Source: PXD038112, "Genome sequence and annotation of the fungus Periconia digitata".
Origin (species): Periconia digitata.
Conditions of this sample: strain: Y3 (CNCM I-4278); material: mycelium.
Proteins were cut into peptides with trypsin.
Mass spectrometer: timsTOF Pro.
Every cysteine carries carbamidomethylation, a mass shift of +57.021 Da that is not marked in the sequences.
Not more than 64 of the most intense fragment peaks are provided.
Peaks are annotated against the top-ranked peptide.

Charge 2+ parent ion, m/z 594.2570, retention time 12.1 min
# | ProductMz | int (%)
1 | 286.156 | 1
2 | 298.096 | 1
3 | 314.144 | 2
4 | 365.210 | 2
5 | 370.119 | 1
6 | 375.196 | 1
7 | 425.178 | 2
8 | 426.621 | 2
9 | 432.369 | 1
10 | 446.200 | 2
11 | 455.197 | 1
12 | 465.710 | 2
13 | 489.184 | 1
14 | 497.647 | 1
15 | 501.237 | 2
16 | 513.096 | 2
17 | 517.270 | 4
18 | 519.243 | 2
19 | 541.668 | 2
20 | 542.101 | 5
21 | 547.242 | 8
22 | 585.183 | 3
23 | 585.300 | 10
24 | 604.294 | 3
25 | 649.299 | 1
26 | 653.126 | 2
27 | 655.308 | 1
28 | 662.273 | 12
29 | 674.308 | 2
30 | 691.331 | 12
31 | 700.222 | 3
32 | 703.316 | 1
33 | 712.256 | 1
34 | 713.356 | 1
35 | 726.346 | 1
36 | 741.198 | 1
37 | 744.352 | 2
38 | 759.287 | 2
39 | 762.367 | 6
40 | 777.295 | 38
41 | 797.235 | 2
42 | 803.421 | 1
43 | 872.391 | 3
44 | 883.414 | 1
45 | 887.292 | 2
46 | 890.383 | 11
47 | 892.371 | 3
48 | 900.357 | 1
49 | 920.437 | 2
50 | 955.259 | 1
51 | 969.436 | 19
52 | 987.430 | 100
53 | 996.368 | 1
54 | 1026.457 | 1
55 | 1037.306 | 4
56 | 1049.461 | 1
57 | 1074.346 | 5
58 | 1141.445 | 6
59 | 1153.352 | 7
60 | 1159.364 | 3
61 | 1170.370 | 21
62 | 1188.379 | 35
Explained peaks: 375.196 (y3), 547.242 (y5), 662.273 (y6), 777.295 (y7), 890.383 (y8), 987.430 (y9), 759.287 (y7-H2O)
Match: EAPLDDGDEAR
Probability correct: 99%
Could also be: nothing close
Modified residues: none
Monoisotopic mass: 1186.5102 Da
Precursor error: -9.1 ppm
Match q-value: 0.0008
From protein: Phospholipase (PDIGIT_LOCUS243, A0A9W4XCZ5)
Location: 558-568
Protein's organism: Periconia digitata
Observed mass: 1186.499 Da
Peptide ends: one end was not made by the enzyme
Order taken from the database: E1-A2, G7-D8, E9-R11